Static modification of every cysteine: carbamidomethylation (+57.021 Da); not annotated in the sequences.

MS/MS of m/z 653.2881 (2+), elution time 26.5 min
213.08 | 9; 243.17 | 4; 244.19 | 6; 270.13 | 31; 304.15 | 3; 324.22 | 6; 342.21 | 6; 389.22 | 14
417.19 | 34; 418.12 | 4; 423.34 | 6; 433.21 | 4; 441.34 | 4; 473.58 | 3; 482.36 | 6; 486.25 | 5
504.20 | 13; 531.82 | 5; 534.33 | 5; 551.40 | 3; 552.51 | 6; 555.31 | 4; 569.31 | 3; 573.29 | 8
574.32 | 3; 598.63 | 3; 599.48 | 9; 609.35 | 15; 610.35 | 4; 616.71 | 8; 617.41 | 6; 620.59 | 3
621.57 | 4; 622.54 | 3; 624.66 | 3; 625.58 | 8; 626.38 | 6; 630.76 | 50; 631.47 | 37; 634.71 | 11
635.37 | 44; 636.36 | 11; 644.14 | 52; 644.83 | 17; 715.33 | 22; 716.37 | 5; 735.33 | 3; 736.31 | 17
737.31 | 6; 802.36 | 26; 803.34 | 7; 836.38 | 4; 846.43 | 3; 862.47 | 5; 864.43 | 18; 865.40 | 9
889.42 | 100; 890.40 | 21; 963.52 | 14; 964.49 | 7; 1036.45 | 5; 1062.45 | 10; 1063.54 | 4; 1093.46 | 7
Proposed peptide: [Delta:H(2)C(2)]-DAGFSSPDGSDPK
Reliability: 0.80
Interpreted peaks:
213.08	b_2
244.19	y_2
270.13	b_3
342.21	y_3-NH3
389.22	a_4
417.19	b_4
418.12	b_4 iso1
504.20	b_5
573.29	b_6-H2O
574.32	b_6-H2O iso1
644.14	parent-H2O²⁺
715.33	y_7
716.37	y_7 iso1
802.36	y_8
803.34	b_8
889.42	y_9
890.40	y_9 iso1
1036.45	y_10
1062.45	b_11
1063.54	b_11 iso1
1093.46	y_11

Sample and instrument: Sample conditions: run type: standard; material: synthetic tryptic peptide pool. MS instrument: Orbitrap Fusion ETD | fragmentation: CID. The fragment scans are low resolution (about ±0.5 m/z). Origin: chemical peptide synthesis.